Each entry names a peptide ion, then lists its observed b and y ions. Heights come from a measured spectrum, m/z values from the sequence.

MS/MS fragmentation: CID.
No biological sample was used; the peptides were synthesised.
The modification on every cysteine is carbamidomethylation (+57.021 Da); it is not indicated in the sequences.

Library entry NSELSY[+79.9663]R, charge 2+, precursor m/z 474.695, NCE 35
MZ 618.265 INT 1000 = y4+
MZ 505.181 INT 830 = y3+
MZ 747.307 INT 520 = y5+
MZ 202.082 INT 450 = b2+
MZ 331.125 INT 410 = b3+
MZ 418.149 INT 350 = y2+
MZ 444.209 INT 300 = b4+
MZ 374.157 INT 50 = y5++
MZ 531.241 INT 50 = b5+
MZ 175.119 INT 30 = y1+
MZ 834.339 INT 30 = y6+
MZ 309.636 INT 20 = y4++
MZ 774.271 INT 20 = b6+

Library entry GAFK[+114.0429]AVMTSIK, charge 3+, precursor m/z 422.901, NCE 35
MZ 579.317 INT 1000 = y5+
MZ 569.818 INT 790 = y9++
MZ 344.692 INT 620 = b6++
MZ 448.277 INT 390 = y4+
MZ 410.213 INT 290 = b7++
MZ 560.795 INT 280 = b10++
MZ 375.215 INT 260 = y7++
MZ 290.162 INT 230 = y5++
MZ 339.696 INT 200 = y6++
MZ 589.309 INT 200 = b5+
MZ 295.158 INT 180 = b5++
MZ 347.229 INT 140 = y3+
MZ 496.284 INT 120 = y8++
MZ 678.385 INT 120 = y6+
MZ 688.378 INT 120 = b6+
MZ 260.197 INT 100 = y2+
MZ 518.272 INT 90 = b4+
MZ 129.066 INT 60 = b2+
MZ 276.134 INT 60 = b3+
MZ 749.423 INT 50 = y7+
MZ 460.737 INT 40 = b8++
MZ 504.253 INT 40 = b9++
MZ 147.113 INT 30 = y1+
MZ 224.642 INT 30 = y4++
MZ 605.337 INT 30 = y10++
MZ 130.602 INT 20 = y2++
MZ 819.418 INT 10 = b7+

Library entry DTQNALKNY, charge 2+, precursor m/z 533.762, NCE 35
MZ 643.305 INT 1000 = b6+
MZ 424.219 INT 808 = y3+
MZ 885.442 INT 726 = b8+
MZ 296.124 INT 671 = y2+
MZ 771.400 INT 507 = b7+
MZ 425.725 INT 370 = y7++
MZ 608.340 INT 274 = y5+
MZ 182.081 INT 260 = y1+
MZ 722.383 INT 260 = y6+
MZ 443.225 INT 247 = b8++
MZ 459.183 INT 123 = b4+
MZ 850.442 INT 110 = y7+
MZ 217.082 INT 68 = b2+
MZ 476.248 INT 68 = y8++
MZ 345.140 INT 55 = b3+
MZ 386.203 INT 41 = b7++

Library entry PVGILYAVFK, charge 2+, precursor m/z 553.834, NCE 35
MZ 910.540 INT 1000 = y8+
MZ 740.434 INT 470 = y6+
MZ 627.350 INT 210 = y5+
MZ 367.234 INT 160 = b4+
MZ 197.128 INT 150 = b2+
MZ 254.150 INT 120 = b3+
MZ 480.318 INT 100 = b5+
MZ 1009.608 INT 90 = y9+
MZ 294.181 INT 50 = y2+
MZ 464.287 INT 50 = y4+
MZ 813.487 INT 50 = b8+
MZ 853.518 INT 50 = y7+
MZ 393.250 INT 30 = y3+
MZ 643.381 INT 30 = b6+
MZ 714.419 INT 30 = b7+
MZ 960.555 INT 20 = b9+

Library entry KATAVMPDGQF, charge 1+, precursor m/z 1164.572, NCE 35
MZ 602.333 INT 1000 = b6+
MZ 563.246 INT 703 = y5+
MZ 694.286 INT 672 = y6+
MZ 814.413 INT 594 = b8+
MZ 999.493 INT 312 = b10+
MZ 471.293 INT 156 = b5+
MZ 871.434 INT 109 = b9+
MZ 699.386 INT 78 = b7+
MZ 793.355 INT 62 = y7+
MZ 965.440 INT 62 = y9+
MZ 1036.477 INT 47 = y10+
MZ 372.224 INT 16 = b4+

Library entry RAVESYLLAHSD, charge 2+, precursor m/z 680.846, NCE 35
MZ 1003.557 INT 1000 = b9+
MZ 614.328 INT 670 = b11++
MZ 570.812 INT 590 = b10++
MZ 932.520 INT 370 = b8+
MZ 819.436 INT 220 = b7+
MZ 358.136 INT 190 = y3+
MZ 429.173 INT 110 = y4+
MZ 542.257 INT 80 = y5+
MZ 706.352 INT 70 = b6+
MZ 456.257 INT 50 = b4+
MZ 466.764 INT 50 = b8++
MZ 905.436 INT 50 = y8+
MZ 655.341 INT 40 = y6+
MZ 410.222 INT 30 = b7++
MZ 502.282 INT 30 = b9++
MZ 543.289 INT 30 = b5+
MZ 1140.616 INT 10 = b10+

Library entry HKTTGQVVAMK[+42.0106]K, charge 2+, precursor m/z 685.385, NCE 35
MZ 653.337 INT 1000 = b6+
MZ 1104.608 INT 940 = y10+
MZ 616.855 INT 460 = y11++
MZ 1053.551 INT 370 = b10+
MZ 612.332 INT 360 = b11++
MZ 1223.656 INT 330 = b11+
MZ 317.218 INT 290 = y2+
MZ 1003.560 INT 260 = y9+
MZ 266.161 INT 180 = b2+
MZ 519.296 INT 170 = y4+
MZ 851.473 INT 170 = b8+
MZ 618.364 INT 160 = y5+
MZ 922.510 INT 140 = b9+
MZ 448.259 INT 90 = y3+
MZ 468.257 INT 90 = b4+
MZ 902.513 INT 90 = y8+
MZ 502.284 INT 70 = y9++
MZ 752.405 INT 70 = b7+
MZ 423.249 INT 50 = y7++
MZ 552.808 INT 50 = y10++
MZ 359.220 INT 40 = y6++
MZ 367.209 INT 40 = b3+
MZ 525.278 INT 40 = b5+
MZ 1232.703 INT 40 = y11+
MZ 717.433 INT 30 = y6+
MZ 845.491 INT 30 = y7+
MZ 426.240 INT 20 = b8++
MZ 461.759 INT 20 = b9++
MZ 451.760 INT 10 = y8++
MZ 527.279 INT 10 = b10++

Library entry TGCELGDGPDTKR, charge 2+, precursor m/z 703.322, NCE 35
MZ 673.363 INT 1000 = y6+
MZ 845.411 INT 500 = y8+
MZ 733.282 INT 281 = b7+
MZ 958.495 INT 219 = y9+
MZ 404.262 INT 203 = y3+
MZ 788.390 INT 109 = y7+
MZ 561.234 INT 94 = b5+
MZ 616.341 INT 94 = y5+
MZ 624.288 INT 94 = y11++
MZ 1002.383 INT 94 = b10+
MZ 448.150 INT 78 = b4+
MZ 1087.538 INT 78 = y10+
MZ 652.799 INT 62 = y12++
MZ 1231.526 INT 47 = b12+
MZ 319.107 INT 31 = b3+
MZ 544.273 INT 31 = y10++
MZ 303.214 INT 16 = y2+
MZ 479.751 INT 16 = y9++
MZ 618.255 INT 16 = b6+